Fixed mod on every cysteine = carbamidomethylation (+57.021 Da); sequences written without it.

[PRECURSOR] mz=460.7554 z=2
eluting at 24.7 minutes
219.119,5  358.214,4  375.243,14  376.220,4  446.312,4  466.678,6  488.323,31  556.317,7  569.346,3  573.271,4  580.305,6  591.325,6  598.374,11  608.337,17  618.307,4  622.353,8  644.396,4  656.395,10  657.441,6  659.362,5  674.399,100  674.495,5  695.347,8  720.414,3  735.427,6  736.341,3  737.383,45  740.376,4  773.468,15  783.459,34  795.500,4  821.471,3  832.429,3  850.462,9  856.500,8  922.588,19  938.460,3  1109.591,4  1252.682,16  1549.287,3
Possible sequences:
1. M(+15.99)VWIISR	98%
Formula: C42H69N11O10S
Monoisotopic mass: 919.4950 Da
Explained intensity: 38%
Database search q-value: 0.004
Stretches of unproven order: S6-R7
Peak annotations:
- y5+, 674.399
- y4+, 488.323
- y6+, 773.468
- y5-H2O+, 656.395
- a2+, 219.119
- b5+, 659.362
- y3-NH3+, 358.214

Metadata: The sample derives from Phytophthora nicotianae. The sample: material: zoospore flagella membrane fraction; time: zoospore stage; medium: V8 liquid medium, then 2% water agar for 7 days, zoospores released in water; extract: membrane-enriched (Mem-PER), SDS-PAGE gel band in-gel tryptic digest. For digestion, trypsin was used. Measured on timsTOF Pro.